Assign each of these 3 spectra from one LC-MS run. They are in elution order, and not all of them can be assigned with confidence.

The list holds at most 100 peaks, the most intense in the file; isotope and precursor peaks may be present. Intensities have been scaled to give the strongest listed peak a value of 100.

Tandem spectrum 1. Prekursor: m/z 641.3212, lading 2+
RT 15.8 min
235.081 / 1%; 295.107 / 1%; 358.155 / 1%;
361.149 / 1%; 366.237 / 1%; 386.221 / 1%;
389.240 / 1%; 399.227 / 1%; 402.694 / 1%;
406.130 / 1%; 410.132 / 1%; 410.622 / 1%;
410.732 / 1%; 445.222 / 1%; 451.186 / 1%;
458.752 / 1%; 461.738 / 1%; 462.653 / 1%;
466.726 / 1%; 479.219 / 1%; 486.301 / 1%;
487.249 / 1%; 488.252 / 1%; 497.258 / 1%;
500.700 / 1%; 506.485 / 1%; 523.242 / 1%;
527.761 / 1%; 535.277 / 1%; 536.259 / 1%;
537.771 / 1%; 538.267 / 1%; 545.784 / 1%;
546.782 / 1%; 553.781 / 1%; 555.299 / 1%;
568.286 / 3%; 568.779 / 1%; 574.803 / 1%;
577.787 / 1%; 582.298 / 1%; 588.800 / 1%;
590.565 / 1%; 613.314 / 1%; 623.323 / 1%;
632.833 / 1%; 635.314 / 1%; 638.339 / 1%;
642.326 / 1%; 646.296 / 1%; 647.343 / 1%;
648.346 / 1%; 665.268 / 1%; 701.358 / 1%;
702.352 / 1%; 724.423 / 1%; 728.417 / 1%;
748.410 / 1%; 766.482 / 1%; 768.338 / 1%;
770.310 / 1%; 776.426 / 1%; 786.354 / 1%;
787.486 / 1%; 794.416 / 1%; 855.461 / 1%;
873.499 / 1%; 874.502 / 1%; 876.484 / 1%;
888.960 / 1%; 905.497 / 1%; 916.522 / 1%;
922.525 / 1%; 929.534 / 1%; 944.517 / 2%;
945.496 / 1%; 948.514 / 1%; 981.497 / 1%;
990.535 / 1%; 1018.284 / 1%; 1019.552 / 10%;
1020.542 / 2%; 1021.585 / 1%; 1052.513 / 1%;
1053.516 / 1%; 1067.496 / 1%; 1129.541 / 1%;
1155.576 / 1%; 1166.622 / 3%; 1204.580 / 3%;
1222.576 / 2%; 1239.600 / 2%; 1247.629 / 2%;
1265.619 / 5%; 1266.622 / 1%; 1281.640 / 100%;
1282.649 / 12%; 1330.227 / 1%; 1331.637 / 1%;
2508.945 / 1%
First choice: DFPKFLKSGDAG
Assignment confidence: very likely
Alternatives: -
Ion assignments: b10²⁺ = 568.286 | y11-H2O²⁺ = 574.803 | b5 = 635.314 | y7 = 647.343 | y7 isotope = 648.346 | b6 = 748.410 | y8 = 794.416 | b7 = 876.484 | y10 = 1019.552 | b9 = 1020.542 | y11 = 1166.622 | precursor = 1281.640 | precursor isotope = 1282.649

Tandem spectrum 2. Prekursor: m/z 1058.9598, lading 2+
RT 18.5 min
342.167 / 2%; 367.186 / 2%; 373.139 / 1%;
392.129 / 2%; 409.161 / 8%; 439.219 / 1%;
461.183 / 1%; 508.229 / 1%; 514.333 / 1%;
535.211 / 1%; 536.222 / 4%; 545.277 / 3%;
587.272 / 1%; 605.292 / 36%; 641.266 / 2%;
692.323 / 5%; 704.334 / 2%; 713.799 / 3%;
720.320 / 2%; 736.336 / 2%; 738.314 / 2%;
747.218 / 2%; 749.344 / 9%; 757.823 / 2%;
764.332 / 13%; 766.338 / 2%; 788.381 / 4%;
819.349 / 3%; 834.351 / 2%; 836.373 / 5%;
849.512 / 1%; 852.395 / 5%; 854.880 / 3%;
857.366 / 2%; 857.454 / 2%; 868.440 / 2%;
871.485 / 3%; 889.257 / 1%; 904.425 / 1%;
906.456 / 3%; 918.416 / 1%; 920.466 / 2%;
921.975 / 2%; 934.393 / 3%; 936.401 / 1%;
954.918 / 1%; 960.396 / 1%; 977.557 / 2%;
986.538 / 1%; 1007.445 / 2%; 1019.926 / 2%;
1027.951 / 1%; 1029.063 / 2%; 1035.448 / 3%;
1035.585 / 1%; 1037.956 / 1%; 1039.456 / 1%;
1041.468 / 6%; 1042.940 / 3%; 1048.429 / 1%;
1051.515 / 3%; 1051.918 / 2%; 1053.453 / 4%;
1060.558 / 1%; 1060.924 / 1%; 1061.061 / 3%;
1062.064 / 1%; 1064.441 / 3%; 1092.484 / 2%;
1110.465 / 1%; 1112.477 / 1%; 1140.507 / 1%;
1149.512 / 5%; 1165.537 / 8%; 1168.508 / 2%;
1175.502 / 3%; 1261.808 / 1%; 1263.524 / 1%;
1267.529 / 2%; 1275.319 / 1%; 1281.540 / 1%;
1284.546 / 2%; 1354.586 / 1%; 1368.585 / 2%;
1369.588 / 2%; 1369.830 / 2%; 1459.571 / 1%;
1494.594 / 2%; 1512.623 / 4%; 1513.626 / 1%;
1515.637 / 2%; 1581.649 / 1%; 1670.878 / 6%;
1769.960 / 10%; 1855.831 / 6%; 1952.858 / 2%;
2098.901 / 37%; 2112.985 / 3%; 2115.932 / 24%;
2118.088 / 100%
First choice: (+26)-AM(ox)QYDLSTTGGNSGSPVFNE
Assignment confidence: long shot
Alternatives: -
Ion assignments: y4 = 508.229 | b4 = 536.222 | y5-H2O = 587.272 | y5 = 605.292 | y6 = 692.323 | a6 = 736.336 | y7 = 749.344 | b6 = 764.332 | y8-NH3 = 819.349 | y8 = 836.373 | b8-H2O = 934.393 | y10 = 1007.445 | b9-H2O = 1035.448 | b9 = 1053.453 | y11 = 1064.441 | b10-H2O = 1092.484 | b10 = 1110.465 | b12-H2O = 1263.524 | b12 = 1281.540 | b13 = 1368.585 | b13 isotope = 1369.588 | b15-H2O = 1494.594 | b15 = 1512.623 | b15 isotope = 1513.626 | b18 = 1855.831 | b19-NH3 = 1952.858

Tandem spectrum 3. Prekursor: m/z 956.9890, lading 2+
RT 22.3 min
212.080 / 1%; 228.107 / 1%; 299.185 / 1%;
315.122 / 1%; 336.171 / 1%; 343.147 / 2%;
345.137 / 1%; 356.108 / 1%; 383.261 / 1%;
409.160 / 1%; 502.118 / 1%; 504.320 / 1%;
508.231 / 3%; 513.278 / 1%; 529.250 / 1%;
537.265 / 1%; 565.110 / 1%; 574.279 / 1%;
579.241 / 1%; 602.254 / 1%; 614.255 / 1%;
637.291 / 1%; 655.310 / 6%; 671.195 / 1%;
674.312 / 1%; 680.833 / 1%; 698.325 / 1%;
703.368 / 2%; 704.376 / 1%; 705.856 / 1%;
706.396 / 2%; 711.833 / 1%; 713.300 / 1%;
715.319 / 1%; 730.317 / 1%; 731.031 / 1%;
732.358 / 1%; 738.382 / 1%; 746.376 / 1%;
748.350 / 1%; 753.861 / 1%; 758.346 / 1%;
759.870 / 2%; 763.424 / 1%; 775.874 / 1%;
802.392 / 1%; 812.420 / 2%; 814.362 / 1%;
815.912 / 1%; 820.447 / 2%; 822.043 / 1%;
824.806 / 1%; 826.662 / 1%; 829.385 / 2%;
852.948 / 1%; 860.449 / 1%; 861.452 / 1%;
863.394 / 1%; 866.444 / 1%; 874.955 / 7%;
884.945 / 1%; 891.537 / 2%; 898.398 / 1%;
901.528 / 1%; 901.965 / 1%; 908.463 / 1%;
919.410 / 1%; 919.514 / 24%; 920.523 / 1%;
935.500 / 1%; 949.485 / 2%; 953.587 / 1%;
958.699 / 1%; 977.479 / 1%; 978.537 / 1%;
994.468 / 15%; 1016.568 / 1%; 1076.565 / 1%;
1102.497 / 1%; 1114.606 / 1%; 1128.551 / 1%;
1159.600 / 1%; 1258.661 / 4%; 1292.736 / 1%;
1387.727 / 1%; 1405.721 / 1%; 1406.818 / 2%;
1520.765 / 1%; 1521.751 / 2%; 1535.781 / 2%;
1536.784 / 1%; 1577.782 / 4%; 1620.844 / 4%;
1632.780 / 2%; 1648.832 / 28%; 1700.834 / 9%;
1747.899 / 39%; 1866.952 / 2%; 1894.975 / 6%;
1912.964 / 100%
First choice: VIGIHWGGVPNEFNGAVF
Assignment confidence: very likely
Alternatives: -
Ion assignments: b4 = 383.261 | PNEFN internal = 602.254 | y6-NH3 = 637.291 | b6 = 706.396 | b7 = 763.424 | b16-H2O²⁺ = 815.912 | b8 = 820.447 | b9 = 919.514 | b9 isotope = 920.523 | y9 = 994.468 | b10 = 1016.568 | b14 = 1520.765 | b15 = 1577.782 | b16 = 1648.832 | y16 = 1700.834 | b17 = 1747.899 | precursor = 1912.964

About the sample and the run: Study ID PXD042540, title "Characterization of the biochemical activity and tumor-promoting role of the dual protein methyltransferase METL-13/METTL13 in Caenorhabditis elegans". The sample under study is from Caenorhabditis elegans. The study tests whether the C. elegans METTL13 ortholog METL-13 methylates elongation factor EEF-1A at the N-terminal G2 and at K55, as the human enzyme does. EEF-1A was enriched from wild-type and metl-13(tm6870) mutant worm extracts, and its methylation was measured by LC-MS/MS. Mixed-stage worm extracts; EEF-1A enriched on strong cation exchange spin columns, gel band (~50 kDa) excised, in-gel chymotrypsin or Glu-C digestion, C18 desalting; nanoLC-MS/MS on Q Exactive or timsTOF Pro. The enzyme used for digestion was Glu-C.